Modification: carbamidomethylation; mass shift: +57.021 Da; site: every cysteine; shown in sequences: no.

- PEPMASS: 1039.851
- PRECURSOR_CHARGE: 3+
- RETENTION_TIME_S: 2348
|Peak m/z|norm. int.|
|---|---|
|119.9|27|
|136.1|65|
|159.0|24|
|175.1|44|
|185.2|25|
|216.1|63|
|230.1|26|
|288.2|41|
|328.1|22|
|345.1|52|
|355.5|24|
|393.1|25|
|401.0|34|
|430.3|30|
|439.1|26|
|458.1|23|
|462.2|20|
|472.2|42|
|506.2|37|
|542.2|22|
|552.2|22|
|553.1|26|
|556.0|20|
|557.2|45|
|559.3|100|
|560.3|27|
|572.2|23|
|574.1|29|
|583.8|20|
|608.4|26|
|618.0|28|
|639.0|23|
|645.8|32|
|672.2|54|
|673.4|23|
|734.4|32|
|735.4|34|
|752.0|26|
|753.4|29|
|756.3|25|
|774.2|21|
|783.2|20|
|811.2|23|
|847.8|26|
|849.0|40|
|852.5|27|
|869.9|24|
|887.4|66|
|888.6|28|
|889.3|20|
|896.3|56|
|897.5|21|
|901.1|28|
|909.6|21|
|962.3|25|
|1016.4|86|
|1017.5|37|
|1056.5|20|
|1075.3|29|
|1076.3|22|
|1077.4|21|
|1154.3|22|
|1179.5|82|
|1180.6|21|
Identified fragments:
136.1 imm. Y
175.1 y1
216.1 b2
288.2 y2
328.1 b3-NH3
345.1 b3
401.0 y3
458.1 b4
472.2 y4
542.2 y5-NH3
557.2 b5
559.3 y5
560.3 y5 iso1
672.2 y6
756.3 y7-NH3
783.2 b7-NH3
887.4 y8
888.6 y8 iso1
1016.4 y9
1017.5 y9 iso1
1179.5 y10
1180.6 y10 iso1
Ranking: {"TNEIVNEYIDNYIASAQYENTISALIR": "99%"}
Modified residues: none; Molecular formula: C137H213N35O48; Calculated monoisotopic mass: 3116.5302 Da; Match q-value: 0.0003; Neutral mass: 3116.531 Da

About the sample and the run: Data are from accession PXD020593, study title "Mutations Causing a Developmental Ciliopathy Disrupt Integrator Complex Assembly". The study covers Drosophila melanogaster and Homo sapiens. Recorded for this sample: strain: S2. The proteins had been digested by trypsin. Instrument = Orbitrap Fusion. Low-resolution MS/MS; allow 0.5 m/z on fragment masses.